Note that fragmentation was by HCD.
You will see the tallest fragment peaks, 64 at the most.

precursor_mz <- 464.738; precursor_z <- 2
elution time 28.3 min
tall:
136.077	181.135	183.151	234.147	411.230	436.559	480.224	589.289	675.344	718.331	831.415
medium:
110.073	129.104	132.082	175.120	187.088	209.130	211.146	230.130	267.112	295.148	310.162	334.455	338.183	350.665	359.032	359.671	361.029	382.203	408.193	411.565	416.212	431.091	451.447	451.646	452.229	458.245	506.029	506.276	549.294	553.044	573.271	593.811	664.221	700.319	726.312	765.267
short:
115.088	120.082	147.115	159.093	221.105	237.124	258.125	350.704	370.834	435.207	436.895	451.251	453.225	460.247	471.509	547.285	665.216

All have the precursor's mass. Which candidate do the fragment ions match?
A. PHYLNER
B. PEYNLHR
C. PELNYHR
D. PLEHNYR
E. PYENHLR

Best fit: D
Matches (b and y ions) = 3 for A, 3 for B, 5 for C, 10 for D and 3 for E.

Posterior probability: 99%
Assigned peaks:
| m/z | ion |
|---|---|
| 110.073 | imm(H) |
| 136.077 | imm(Y) |
| 175.120 | y1 |
| 183.151 | a2 |
| 211.146 | b2 |
| 267.112 | internal EH |
| 295.148 | y4^2 |
| 338.183 | y2 |
| 350.665 | y5-18^2 |
| 359.671 | y5^2 |
| 416.212 | y6^2 |
| 452.229 | y3 |
| 589.289 | y4 |
| 700.319 | y5-18 |
| 718.331 | y5 |
| 831.415 | y6 |